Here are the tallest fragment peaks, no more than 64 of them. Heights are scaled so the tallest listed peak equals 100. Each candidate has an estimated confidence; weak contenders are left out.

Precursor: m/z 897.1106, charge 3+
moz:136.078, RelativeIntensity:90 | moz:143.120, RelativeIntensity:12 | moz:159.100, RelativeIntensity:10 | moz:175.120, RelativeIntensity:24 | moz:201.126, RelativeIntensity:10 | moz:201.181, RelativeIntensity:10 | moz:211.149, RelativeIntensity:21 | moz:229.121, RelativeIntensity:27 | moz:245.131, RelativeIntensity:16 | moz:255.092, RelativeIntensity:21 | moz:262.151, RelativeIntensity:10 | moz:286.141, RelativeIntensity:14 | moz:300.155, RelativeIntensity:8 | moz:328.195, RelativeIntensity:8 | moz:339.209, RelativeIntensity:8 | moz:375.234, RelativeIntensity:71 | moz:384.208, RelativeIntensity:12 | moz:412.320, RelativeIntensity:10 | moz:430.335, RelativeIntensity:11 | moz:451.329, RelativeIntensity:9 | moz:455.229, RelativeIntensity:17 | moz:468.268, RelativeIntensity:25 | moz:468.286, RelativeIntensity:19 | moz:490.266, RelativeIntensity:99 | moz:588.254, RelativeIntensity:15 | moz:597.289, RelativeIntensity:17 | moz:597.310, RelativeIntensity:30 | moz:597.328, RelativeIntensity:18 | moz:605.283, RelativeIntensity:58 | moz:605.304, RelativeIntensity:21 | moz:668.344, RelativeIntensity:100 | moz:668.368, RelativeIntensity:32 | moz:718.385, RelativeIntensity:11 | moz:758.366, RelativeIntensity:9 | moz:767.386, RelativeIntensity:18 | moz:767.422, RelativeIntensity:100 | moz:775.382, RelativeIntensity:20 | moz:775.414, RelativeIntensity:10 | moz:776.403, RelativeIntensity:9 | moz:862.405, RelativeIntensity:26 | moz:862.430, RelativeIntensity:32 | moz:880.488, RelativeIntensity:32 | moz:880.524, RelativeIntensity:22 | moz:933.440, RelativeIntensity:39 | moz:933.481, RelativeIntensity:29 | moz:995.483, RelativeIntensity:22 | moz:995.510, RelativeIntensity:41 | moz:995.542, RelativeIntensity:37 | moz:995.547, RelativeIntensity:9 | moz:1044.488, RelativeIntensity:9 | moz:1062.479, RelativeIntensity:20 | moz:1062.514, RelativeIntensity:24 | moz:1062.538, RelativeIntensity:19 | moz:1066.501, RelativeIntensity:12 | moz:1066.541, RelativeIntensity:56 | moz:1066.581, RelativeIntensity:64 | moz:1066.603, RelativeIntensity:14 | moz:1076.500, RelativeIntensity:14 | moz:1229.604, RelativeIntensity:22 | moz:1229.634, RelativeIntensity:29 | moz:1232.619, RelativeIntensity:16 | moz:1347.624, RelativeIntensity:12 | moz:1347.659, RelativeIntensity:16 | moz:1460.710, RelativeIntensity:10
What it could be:
#1 [+304.2054]-YEAVIDAYLDGLEASGLN[+0.9840]DLSR | 0.99
Elemental formula: C111[13C]7H185N28[15N]O42 | Mass error: -12.5 ppm | Explained intensity: 59% | Species: Arachis hypogaea | Neutral mass: 2688.310 Da
Peak identities:
- Imm-Y, 136.078
- y1, 175.120
- internal LS, 201.126
- y2, 262.151
- internal LDG, 286.141
- internal EAV, 300.155
- y3, 375.234
- b1, 468.268
- y4, 490.266
- y5-NH3, 588.254
- b2, 597.310
- y5, 605.283
- b3, 668.344
- y6, 718.385
- y7-NH3, 758.366
- b4, 767.422
- y7, 775.382
- y8, 862.430
- b5, 880.524
- y9, 933.481
- b6, 995.542
- y10-H2O, 1044.488
- y10, 1062.514
- b7, 1066.581
- b8, 1229.634
- y12, 1232.619
- y13, 1347.624
- y14, 1460.710

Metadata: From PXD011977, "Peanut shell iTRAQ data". The sample was prepared from Arachis hypogaea. Enzyme used for proteolysis: trypsin. Measurements were performed with TripleTOF 5600 as the instrument.